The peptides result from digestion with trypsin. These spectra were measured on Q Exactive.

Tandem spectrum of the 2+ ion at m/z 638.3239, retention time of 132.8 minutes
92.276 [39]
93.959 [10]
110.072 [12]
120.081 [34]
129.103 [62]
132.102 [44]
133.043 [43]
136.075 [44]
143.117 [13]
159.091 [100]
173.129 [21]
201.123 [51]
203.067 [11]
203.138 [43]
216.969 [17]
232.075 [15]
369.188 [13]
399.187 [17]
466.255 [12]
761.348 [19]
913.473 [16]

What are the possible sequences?
#1 LSWKPVSDC(+57.02)AL | 99%

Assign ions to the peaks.
132.102 = y1, 133.043 = imm. C(cam), 159.091 = imm. W, 173.129 = a2, 201.123 = b2, 203.067 = SD internal, 203.138 = y2, 232.075 = C(+57.02)A internal, 369.188 = b3-H2O, 399.187 = PVSD internal, 761.348 = y7, 913.473 = b8